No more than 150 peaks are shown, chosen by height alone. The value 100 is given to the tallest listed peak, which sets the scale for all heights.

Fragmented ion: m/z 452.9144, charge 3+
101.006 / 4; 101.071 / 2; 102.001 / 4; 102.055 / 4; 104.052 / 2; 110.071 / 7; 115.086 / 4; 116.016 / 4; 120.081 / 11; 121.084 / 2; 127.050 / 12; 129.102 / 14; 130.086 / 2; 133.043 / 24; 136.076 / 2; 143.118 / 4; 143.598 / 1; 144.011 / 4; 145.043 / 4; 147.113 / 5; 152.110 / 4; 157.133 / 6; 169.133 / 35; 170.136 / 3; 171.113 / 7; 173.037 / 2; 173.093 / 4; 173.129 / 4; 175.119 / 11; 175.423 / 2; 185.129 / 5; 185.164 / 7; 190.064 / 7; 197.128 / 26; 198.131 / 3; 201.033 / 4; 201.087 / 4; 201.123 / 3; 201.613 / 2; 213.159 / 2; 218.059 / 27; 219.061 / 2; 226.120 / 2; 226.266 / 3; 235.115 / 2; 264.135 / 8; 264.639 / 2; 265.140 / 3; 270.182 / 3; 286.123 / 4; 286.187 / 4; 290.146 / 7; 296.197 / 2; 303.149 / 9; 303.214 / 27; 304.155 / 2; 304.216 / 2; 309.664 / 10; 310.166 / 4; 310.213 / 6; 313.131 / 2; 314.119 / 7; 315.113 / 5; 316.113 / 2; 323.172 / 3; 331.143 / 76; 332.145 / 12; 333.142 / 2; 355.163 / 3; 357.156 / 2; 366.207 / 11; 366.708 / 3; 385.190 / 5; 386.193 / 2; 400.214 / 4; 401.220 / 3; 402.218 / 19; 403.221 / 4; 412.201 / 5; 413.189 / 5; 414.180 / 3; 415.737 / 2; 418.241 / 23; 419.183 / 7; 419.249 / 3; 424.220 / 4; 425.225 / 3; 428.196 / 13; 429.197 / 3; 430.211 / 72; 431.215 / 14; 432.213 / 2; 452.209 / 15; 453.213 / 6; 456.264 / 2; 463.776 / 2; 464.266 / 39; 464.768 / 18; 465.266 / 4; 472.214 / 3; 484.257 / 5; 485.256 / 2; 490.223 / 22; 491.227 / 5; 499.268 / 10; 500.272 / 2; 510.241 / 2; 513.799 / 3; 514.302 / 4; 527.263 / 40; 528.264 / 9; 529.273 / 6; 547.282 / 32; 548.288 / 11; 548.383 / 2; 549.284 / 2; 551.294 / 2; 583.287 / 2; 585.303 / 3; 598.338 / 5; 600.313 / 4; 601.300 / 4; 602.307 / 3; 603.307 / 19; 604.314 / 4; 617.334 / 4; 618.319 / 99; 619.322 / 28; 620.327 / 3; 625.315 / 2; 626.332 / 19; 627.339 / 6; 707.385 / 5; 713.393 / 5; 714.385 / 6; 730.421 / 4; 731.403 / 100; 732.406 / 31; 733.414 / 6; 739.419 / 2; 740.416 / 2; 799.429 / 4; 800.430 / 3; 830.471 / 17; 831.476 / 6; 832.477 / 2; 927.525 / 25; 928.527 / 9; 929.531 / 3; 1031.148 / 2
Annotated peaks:
y1: 147.113
y2: 303.214
y2²⁺: 152.110
y3: 418.241
y4: 547.282
y5: 618.319
y5²⁺: 309.664
y6: 731.403
y6²⁺: 366.207
y7: 830.471
y7²⁺: 415.737
y8: 927.525
y8²⁺: 464.266
y9²⁺: 513.799
b2: 218.059
b3: 331.143
b4: 430.211
b5: 527.263
b6: 626.332
b7: 739.419
y1-H2O: 129.102
y1-NH3: 130.086
y2-NH3: 286.187
y2-NH3²⁺: 143.598
y4-H2O: 529.273
y5-H2O: 600.313
y6-H2O: 713.393
b3-H2O: 313.131
b4-H2O: 412.201
a1: 133.043
a2: 190.064
a3: 303.149
a4: 402.218
a5: 499.268
a6: 598.338
int. GL-CO: 143.118
int. LA-CO: 157.133
int. VP-CO: 169.133
int. GL: 171.113
int. AE-CO: 173.093
int. LA: 185.129
int. LV-CO: 185.164
int. VP: 197.128
int. AE: 201.087
int. LV: 213.159
int. GLV: 270.182
int. VPV: 296.197
int. LVP: 310.213
int. AEN[Deamidated]: 316.113
int. LAEN[Deamidated]: 429.197
int. AEN[Deamidated]R: 472.214
int. PVLAEN[Deamidated]: 625.315
Imm-E: 102.055
int. VP-CO 13C: 170.136
int. VP 13C: 198.131
b2 13C: 219.061
a3 13C: 304.155
y2 13C: 304.216
y5²⁺ 13C: 310.166
b3 13C: 332.145
y6²⁺ 13C: 366.708
a4 13C: 403.221
b4 13C: 431.215
y8²⁺ 13C: 464.768
y8²⁺ 13C2: 465.266
a5 13C: 500.272
b5 13C: 528.264
y4 13C: 548.288
y5 13C: 619.322
y5 13C2: 620.327
b6 13C: 627.339
y6 13C: 732.406
y6 13C2: 733.414
b7 13C: 740.416
y7 13C: 831.476
y7 13C2: 832.477
y8 13C: 928.527
y8 13C2: 929.531
Peptide: C[Carbamidomethyl]GLVPVLAEN[Deamidated]RK, confident, 99%
Modifications: carbamidomethylation on C1 and deamidation on N10; Chemical formula: C58H101N17O18S; Precursor error: -1.3 ppm; Intensity explained: 77%; Backbone bonds with an ion: 10 of 11; Order not fixed by the main ion series: C1-G2

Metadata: The peptides come from proteins digested with trypsin. Instrument for these spectra: Orbitrap Exploris 480.